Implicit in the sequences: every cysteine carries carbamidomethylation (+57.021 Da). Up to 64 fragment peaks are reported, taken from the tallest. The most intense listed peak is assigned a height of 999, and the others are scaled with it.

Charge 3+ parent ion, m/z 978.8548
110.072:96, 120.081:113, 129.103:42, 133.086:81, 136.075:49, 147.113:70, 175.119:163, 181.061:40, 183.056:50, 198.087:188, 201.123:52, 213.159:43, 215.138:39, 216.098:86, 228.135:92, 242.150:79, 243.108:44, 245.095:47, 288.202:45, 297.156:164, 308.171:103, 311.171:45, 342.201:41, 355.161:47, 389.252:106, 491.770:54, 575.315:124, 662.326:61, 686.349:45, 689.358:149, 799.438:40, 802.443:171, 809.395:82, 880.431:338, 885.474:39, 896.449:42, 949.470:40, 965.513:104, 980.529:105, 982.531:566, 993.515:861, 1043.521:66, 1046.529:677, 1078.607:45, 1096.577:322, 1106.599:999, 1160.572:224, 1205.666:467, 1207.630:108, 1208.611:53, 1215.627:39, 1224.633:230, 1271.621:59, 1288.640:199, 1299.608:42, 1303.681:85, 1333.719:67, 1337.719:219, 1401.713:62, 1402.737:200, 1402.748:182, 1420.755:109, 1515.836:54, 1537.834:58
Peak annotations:
- 110.072: H immonium
- 120.081: F immonium
- 175.119: y1
- 198.087: int. QS-18
- 201.123: int. SI
- 213.159: int. LV
- 215.138: int. TI
- 216.098: int. QS
- 228.135: int. VQ
- 242.150: int. IQ
- 243.108: int. QN
- 245.095: int. PM(+15.99)
- 288.202: y2
- 308.171: b3
- 355.161: int. PQE
- 389.252: y3
- 575.315: y5
- 662.326: b6
- 686.349: int. PQEFAL
- 689.358: y6
- 802.443: y7
- 809.395: b7
- 880.431: b8
- 885.474: y8-64
- 949.470: y8
- 965.513: a9
- 982.531: y9-64
- 993.515: b9
- 1046.529: y9
- 1078.607: a10
- 1096.577: y10-64
- 1106.599: b10
- 1160.572: y10
- 1205.666: b11
- 1224.633: y11-64
- 1288.640: y11
- 1333.719: b12
- 1337.719: y12-64
- 1401.713: y12
- 1402.737: y25-17(2+)
- 1402.748: b13-18
- 1420.755: b13
- 1515.836: b14-18
- 1537.834: y14-64
Possible identities: {"LGHPQEFALLVQSIIQNPM(+15.99)LNGETIR": "99%"}
PTMs: oxidation on M19 | Formula: C130H212N36O39S | Calculated mass: 2933.5433 Da | Intensity explained: 86% | Protein's organism: Spodoptera frugiperda | Observed mass: 2933.543 Da

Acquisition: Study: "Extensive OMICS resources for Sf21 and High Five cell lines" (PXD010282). The study's record names Spodoptera frugiperda and Trichoplusia ni. The sample: strain: Sf21; material: cells; extract: tryptic peptides, high pH reversed-phase prefractionated; method: MaxQuant Andromeda peak list, HCD FTMS. Proteins were proteolysed with trypsin. Fragment m/z values are singly charged equivalents where a charge could be assigned, and as recorded otherwise.